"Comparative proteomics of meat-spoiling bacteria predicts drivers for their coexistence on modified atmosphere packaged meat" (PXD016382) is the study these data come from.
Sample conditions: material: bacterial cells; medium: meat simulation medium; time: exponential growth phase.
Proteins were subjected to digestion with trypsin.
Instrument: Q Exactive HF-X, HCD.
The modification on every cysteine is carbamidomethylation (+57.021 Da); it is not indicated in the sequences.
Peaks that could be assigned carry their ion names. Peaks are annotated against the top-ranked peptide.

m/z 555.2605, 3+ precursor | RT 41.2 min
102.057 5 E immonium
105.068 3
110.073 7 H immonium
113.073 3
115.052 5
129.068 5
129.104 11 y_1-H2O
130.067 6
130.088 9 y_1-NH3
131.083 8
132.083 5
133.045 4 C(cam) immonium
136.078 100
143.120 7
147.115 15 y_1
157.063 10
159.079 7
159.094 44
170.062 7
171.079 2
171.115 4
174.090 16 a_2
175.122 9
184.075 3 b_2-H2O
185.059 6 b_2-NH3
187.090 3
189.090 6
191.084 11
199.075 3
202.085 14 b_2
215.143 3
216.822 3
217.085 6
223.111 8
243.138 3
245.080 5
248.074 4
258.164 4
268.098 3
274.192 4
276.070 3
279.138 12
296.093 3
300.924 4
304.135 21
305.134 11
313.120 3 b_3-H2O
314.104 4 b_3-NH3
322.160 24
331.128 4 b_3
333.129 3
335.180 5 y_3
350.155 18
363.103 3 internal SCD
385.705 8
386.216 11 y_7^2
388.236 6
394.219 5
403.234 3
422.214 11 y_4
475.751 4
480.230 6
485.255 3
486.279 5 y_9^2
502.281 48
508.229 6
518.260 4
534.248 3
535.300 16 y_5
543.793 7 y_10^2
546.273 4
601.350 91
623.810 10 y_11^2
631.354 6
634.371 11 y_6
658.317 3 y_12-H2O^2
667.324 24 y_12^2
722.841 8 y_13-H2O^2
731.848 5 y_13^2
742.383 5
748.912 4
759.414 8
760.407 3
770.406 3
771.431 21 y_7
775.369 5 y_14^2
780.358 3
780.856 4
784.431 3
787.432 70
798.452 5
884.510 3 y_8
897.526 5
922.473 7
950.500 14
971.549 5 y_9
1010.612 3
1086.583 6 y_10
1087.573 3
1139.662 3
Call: NSESCDSIHVLSGMK (very strong)
Modifications: only the fixed ones
Formula: C66H110N20O26S2
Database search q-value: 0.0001
From protein: Glycosyl transferase family 1 domain-containing protein (CNY62_04685, A0A1D2LXV5)
Location: 773-787
Species: Brochothrix thermosphacta
Order not fixed by the main ion series: G13-M14